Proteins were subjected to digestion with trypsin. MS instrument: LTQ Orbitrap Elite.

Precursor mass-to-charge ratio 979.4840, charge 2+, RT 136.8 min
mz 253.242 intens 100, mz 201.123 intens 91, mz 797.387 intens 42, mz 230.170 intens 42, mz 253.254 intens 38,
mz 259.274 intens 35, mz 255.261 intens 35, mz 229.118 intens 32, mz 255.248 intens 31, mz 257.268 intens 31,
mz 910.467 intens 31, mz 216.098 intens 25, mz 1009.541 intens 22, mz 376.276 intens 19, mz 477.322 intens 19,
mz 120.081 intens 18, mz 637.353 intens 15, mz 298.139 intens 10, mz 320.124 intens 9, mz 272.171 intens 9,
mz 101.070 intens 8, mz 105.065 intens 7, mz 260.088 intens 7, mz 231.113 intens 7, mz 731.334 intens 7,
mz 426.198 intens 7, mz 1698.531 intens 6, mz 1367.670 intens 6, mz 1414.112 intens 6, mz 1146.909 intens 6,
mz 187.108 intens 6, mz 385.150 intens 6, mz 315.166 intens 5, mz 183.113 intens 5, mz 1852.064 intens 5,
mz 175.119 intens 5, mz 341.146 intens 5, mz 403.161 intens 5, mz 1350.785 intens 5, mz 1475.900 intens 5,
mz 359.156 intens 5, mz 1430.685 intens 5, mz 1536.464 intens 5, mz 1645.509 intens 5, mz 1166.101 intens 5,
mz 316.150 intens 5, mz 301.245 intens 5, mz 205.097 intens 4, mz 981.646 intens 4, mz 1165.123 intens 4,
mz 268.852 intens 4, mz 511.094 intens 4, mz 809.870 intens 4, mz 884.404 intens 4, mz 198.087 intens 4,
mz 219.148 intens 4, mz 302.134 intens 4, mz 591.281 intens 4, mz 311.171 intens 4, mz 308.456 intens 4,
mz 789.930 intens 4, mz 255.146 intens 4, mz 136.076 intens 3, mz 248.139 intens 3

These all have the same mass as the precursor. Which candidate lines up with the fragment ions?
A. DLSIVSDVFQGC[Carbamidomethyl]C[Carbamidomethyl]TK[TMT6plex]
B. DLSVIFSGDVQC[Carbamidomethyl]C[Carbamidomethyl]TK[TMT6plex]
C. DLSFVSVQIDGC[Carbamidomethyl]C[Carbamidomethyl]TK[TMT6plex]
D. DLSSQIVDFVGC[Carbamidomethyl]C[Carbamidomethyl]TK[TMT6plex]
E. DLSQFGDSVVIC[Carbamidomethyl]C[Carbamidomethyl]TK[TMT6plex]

E

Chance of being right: 99%
Ions assigned: 376.276 [y(1)]; 477.322 [y(2)]; 637.353 [y(3)]; 797.387 [y(4)]; 910.467 [y(5)]; 1009.541 [y(6)]; 229.118 [b(2)]; 316.150 [b(3)]; 591.281 [b(5)]; 298.139 [b(3)-H2O]; 426.198 [b(4)-H2O]; 201.123 [a(2)]; 260.088 [int. GDS]; 302.134 [int. DSV]; 320.124 [int. FGD]; 359.156 [int. GDSV]; 101.070 [Q immonium]; 120.081 [F immonium]; 230.170 [cleaved tag]